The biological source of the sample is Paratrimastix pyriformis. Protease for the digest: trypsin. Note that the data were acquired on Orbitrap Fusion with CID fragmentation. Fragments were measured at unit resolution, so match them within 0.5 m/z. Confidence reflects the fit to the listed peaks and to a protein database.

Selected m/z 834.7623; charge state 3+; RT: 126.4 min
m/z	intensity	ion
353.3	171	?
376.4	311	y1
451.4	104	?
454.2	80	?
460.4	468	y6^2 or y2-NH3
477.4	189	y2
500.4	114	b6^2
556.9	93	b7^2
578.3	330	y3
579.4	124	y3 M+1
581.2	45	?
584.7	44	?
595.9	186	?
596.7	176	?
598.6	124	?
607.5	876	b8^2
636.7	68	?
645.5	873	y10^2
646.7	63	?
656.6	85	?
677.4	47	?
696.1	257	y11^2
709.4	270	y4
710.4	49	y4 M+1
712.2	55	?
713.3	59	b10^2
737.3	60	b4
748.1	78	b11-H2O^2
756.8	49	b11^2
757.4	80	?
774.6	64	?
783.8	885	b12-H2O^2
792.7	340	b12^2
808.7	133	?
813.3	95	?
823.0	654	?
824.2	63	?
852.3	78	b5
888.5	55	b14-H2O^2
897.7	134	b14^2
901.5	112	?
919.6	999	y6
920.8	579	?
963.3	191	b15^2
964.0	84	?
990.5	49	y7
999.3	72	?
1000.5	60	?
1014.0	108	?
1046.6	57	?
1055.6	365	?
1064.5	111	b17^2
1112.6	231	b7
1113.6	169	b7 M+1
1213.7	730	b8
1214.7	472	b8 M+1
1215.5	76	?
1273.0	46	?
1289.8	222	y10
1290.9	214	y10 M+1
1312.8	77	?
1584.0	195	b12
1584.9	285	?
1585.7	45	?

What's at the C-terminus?
Lysine, i.e. K.

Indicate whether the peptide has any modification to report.
Yes. Mods: a TMT 6/10/11-plex tag on the N-terminus, oxidation on M6 and a TMT 6/10/11-plex tag on K18.

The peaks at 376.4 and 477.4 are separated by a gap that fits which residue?
They sit 101.0 apart, and that matches threonine (T) (residue mass 101.0).

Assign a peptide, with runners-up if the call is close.
[+229.1629]-MTFQDM[+15.9949]ITPDSAPLMTTK[+229.1629]
Conf.: probable
Also possible: [+229.1629]-M[+15.9949]TFQDMITPDSAPLMTTK[+229.1629] [unlikely]
The peaks do not settle the modification site.

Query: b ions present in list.
b4, b5, b6, b7, b8, b10, b11, b12, b14, b15 and b17.

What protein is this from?
DOMON domain-containing protein (PAPYR_83, A0ABQ8UWN4), residues 139 to 156.

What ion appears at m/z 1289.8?
The peak at m/z 1289.8 is y10: the last 10 residues (PDSAPLMTTK), charge 1+.